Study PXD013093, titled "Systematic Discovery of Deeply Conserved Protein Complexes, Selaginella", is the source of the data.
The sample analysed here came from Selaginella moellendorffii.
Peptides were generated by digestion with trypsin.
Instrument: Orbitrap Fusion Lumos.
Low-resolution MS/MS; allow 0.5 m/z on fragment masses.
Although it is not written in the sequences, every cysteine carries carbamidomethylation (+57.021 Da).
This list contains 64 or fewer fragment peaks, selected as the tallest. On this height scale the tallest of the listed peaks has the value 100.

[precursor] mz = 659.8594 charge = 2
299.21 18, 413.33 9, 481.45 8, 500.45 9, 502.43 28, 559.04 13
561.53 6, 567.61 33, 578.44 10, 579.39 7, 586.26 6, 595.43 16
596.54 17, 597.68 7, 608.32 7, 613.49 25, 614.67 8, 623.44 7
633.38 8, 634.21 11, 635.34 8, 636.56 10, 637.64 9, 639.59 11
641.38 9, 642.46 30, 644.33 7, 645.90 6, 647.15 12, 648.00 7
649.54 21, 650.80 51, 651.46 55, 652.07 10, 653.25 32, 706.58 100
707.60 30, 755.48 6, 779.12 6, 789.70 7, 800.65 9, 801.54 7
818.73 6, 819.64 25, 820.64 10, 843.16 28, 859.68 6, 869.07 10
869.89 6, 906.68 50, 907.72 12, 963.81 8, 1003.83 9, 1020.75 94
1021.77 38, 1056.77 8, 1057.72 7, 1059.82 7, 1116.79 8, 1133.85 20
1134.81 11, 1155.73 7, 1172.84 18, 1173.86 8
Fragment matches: 502.43 y4 | 649.54 y5 | 706.58 y6 | 819.64 y7 | 906.68 y8 | 1020.75 y9 | 1133.85 y10 | 567.61 y10^2 | 299.21 b3 | 413.33 b4 | 500.45 b5 | 613.49 b6 | 1059.82 b10 | 1172.84 b11 | 1116.79 y10-17 | 595.43 b6-18 | 596.54 b6-17 | 800.65 b8-17 | 1155.73 b11-17 | 650.80 parent-18^2 | 597.68 b6-17 iso1 | 614.67 b6 iso1 | 707.60 y6 iso1 | 820.64 y7 iso1 | 907.72 y8 iso1 | 1021.77 y9 iso1 | 1134.81 y10 iso1 | 1173.86 b11 iso1
Putative peptide: NALNSLGFNQIK (0.99)
Backbone bonds with an ion: 9 of 11
Precursor neutral mass: 1317.704 Da
Stretches of unproven order: N1-A2, N9-Q10